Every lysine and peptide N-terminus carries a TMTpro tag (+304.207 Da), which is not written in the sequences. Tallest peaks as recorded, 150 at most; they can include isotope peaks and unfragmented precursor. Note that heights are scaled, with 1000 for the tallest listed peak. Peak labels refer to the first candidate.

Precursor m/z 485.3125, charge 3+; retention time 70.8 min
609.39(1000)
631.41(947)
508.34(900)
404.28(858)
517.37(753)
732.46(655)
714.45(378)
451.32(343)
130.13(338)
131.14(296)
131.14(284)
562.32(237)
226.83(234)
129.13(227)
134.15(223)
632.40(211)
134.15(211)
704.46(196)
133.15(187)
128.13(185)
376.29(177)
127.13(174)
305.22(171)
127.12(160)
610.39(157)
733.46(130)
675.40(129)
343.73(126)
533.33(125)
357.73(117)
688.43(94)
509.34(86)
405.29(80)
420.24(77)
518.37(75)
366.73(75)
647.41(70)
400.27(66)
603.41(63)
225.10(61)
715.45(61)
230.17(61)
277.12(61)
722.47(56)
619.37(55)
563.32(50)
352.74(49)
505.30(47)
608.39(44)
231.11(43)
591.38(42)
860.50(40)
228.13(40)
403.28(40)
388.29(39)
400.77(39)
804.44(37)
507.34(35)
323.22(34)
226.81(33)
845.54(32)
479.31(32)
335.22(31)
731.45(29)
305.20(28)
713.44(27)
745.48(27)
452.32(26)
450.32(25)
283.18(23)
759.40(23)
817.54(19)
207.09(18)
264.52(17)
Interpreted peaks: y1+ at 451.32, y2+ at 508.34, y3+ at 609.39, y3++ at 305.20, y4+ at 722.47, b1+ at 404.28, b2+ at 517.37, b3+ at 631.41, b4+ at 732.46, b5+ at 845.54, y3-H2O+ at 591.38, y4-H2O+ at 704.46, y4-H2O++ at 352.74, b4-H2O+ at 714.45, a1+ at 376.29, a3+ at 603.41, a5+ at 817.54, prec-H2O+++ at 479.31, internal LN at 228.13, tag ion at 305.22, reporter ion at 127.12, reporter ion at 127.13, reporter ion at 128.13, reporter ion at 129.13, reporter ion at 130.13, reporter ion at 131.14, reporter ion at 131.14, reporter ion at 133.15, reporter ion at 134.15, reporter ion at 134.15, b1+ isotope at 405.29, y1+ isotope at 452.32, y2+ isotope at 509.34, b2+ isotope at 518.37, y3+ isotope at 610.39, b4-H2O+ isotope at 715.45, b4+ isotope at 733.46
Call: VLNTLTGK
Estimated probability: 99%
Mods: only the fixed ones | Formula: C53[13C]14H118N12[15N]4O18 | Calculated mass: 1452.9161 Da | Precursor mass error: -0.3 ppm | Explained intensity: 79% | Cleavages seen: 7 of 7 | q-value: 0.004 | Protein match: Aspartokinase (B9G79_15730, A0A1Z3NBR4) | Location: 354-361 | Measured neutral mass: 1452.916 Da

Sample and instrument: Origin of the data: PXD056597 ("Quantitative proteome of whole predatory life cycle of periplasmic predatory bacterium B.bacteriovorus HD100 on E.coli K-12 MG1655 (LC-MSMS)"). The analysed material came from Bdellovibrio bacteriovorus HD100. Experimental condition: strain: HD100 and K-12 MG1655; material: cell pellet; genotype: wild type; medium: Ca/HEPES buffer. The protein sample was treated with trypsin for digestion. Run on Orbitrap Fusion Lumos.